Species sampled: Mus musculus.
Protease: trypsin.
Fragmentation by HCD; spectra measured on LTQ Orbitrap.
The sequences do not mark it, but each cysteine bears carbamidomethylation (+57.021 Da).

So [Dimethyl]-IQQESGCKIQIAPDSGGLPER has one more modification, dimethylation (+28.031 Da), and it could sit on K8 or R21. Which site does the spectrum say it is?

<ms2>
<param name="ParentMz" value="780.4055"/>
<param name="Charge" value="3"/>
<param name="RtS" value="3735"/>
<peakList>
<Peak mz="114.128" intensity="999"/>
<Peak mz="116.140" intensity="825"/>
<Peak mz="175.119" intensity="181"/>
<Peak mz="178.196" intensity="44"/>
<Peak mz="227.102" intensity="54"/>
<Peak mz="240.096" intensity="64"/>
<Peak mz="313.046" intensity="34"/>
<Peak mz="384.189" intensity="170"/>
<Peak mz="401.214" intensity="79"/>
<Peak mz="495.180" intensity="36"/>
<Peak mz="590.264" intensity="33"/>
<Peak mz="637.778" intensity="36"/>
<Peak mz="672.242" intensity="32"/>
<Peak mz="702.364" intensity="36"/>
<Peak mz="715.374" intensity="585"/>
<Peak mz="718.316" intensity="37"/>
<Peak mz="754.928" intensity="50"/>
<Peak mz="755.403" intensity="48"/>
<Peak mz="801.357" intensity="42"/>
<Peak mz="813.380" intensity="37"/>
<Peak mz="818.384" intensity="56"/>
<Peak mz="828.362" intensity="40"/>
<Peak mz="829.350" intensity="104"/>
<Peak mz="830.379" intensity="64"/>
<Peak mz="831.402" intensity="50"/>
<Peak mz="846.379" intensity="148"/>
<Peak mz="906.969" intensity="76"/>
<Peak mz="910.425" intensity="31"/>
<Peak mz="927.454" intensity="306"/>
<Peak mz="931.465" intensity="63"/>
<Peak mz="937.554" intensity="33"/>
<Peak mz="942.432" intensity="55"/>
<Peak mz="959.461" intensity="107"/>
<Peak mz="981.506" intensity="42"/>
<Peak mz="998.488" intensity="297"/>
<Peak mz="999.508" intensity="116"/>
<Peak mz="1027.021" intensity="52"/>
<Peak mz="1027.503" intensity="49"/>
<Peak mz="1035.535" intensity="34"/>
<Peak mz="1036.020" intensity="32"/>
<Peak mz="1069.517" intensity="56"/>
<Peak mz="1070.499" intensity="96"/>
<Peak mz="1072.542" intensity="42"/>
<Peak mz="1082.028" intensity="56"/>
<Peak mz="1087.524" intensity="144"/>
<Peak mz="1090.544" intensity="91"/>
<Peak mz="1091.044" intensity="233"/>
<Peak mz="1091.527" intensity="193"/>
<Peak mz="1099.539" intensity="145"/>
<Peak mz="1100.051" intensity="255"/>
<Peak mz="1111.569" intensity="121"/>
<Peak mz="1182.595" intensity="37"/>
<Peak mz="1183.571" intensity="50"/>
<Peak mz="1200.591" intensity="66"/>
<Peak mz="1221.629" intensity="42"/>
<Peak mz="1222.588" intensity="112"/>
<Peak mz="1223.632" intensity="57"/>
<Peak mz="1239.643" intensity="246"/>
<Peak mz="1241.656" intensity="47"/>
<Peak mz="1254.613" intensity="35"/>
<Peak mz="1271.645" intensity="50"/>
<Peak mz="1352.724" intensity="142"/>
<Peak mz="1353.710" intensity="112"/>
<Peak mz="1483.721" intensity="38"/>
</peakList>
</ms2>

Fits K8, not R21: y7 at 715.374, y9 at 927.454 and y10 at 998.488. [Dimethyl]-IQQESGCK[Dimethyl]IQIAPDSGGLPER, with K8 as the site.

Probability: 90%
Identified fragments: a1 (114.128) | y1 (175.119) | internal PE (227.102) | y3-NH3 (384.189) | y3 (401.214) | y7 (715.374) | y14^2 (754.928) | b13^2 (755.403) | y8-NH3 (813.380) | y17^2 (906.969) | y9-NH3 (910.425) | y9 (927.454) | y10 (998.488) | y19-NH3^2 (1027.021) | y19^2 (1035.535) | y20-H2O^2 (1090.544) | y20-NH3^2 (1091.044) | y20^2 (1099.539) | y11 (1111.569) | y12-H2O (1221.629) | y12-NH3 (1222.588) | y12 (1239.643) | y13 (1352.724)